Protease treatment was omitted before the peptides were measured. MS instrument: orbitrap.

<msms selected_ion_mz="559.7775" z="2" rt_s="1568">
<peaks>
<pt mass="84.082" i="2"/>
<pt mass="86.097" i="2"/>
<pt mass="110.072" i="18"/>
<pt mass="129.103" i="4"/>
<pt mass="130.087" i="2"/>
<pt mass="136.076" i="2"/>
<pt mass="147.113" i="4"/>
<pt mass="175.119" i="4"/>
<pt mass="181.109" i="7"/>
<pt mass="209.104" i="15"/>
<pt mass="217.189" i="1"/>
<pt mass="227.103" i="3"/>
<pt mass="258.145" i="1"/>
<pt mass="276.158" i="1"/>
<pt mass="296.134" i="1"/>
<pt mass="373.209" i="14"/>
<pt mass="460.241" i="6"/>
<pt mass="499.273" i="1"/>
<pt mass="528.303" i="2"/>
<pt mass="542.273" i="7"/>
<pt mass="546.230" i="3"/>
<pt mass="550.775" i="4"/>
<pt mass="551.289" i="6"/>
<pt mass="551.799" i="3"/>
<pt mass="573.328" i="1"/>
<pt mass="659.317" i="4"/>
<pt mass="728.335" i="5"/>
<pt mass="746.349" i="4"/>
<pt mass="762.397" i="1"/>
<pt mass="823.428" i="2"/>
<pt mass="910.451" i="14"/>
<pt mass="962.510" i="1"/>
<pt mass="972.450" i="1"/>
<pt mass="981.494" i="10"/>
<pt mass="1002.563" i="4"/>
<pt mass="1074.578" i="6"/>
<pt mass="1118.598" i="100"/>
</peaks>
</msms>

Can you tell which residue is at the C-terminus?
Residue: lysine (K).

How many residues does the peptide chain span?
10 residues in total.

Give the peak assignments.
147.113 (y1), 276.158 (y2), 373.209 (y3), 460.241 (y4), 573.328 (y5), 823.428 (y7), 910.451 (y8), 981.494 (y9), 209.104 (b2), 296.134 (b3), 546.230 (b5), 659.317 (b6), 746.349 (b7), 972.450 (b9), 129.103 (y1-H2O), 130.087 (y1-NH3), 258.145 (y2-H2O), 728.335 (b7-H2O), 181.109 (a2), 550.775 (p-H2O 2+), 227.103 (PE internal), 84.082 (K-NH3 immonium), 86.097 (L/I immonium), 110.072 (H immonium), 136.076 (Y immonium)

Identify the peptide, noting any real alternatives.
HASSYISPEK, 99%

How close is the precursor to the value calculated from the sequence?
Calc. m/z 559.7775, error +0.1 ppm.

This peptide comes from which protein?
Melanoma antigen preferentially expressed in tumors (PRAME, P78395), residues 271 to 280.

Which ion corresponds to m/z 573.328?
The signal at m/z 573.328 corresponds to y5, namely the last 5 residues (ISPEK), charge 1+.

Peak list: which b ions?
b2, b3, b5, b6, b7 and b9.